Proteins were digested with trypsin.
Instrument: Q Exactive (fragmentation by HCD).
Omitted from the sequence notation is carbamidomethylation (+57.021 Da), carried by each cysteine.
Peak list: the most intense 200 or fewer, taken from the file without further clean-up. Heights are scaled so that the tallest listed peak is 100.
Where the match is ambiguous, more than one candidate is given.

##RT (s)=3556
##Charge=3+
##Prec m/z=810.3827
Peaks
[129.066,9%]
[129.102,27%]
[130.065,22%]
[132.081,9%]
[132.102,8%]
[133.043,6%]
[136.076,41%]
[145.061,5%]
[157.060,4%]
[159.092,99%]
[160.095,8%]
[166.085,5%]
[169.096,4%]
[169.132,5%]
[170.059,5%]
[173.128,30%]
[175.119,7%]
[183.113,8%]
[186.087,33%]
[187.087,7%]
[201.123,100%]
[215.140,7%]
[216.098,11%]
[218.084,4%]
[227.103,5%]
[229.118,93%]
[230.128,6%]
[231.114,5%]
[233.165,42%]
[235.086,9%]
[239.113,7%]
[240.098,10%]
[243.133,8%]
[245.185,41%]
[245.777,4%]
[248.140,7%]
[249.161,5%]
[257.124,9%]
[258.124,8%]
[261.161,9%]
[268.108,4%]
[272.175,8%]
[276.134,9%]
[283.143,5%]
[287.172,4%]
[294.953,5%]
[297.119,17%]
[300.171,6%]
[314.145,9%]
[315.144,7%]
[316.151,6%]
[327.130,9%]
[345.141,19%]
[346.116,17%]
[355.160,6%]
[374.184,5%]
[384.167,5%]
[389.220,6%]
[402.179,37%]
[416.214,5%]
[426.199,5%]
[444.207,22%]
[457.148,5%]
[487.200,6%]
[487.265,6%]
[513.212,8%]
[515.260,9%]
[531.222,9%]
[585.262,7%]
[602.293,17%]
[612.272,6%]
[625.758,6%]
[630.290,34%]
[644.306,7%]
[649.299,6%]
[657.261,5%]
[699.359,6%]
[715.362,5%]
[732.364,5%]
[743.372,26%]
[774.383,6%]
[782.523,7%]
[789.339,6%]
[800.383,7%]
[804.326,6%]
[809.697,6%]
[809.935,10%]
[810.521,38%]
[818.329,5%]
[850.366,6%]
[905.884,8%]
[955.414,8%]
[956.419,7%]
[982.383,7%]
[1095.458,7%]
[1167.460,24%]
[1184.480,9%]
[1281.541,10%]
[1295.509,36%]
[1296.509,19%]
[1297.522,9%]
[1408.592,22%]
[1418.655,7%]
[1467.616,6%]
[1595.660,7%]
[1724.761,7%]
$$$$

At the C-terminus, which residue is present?
Leucine or isoleucine (L/I).

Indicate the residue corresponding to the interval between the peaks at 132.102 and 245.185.
A gap of 113.083 fits leucine or isoleucine (L/I), residue mass 113.084.

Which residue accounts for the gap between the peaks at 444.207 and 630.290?
Spacing 186.083 -> tryptophan (W), residue mass 186.079.

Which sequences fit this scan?
VESGAWIGYEHTSFCGQQFIL - 0.99

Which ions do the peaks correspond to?
132.10 = y1; 133.04 = imm. C(cam); 136.08 = imm. Y; 159.09 = imm. W; 160.10 = imm. W isotope; 201.12 = a2; 216.10 = int(SGA); 229.12 = b2; 245.19 = y2; 314.15 = int(GQQ); 315.14 = int(GAW); 316.15 = b3; 345.14 = int(ESGA); 346.12 = int(CGQ); 355.16 = b4-H2O; 389.22 = int(QFI); 402.18 = int(SGAW); 416.21 = a5; 426.20 = b5-H2O; 444.21 = b5; 531.22 = int(YEHT); 602.29 = a6; 612.27 = b6-H2O; 630.29 = b6; 743.37 = b7; 955.41 = b17^2+

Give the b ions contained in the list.
b2, b3, b5, b6, b7 and b17.

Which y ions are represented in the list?
y1 and y2.

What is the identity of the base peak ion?
m/z 201.123, ion a2, the first 2 residues (VE), charge 1+, minus CO.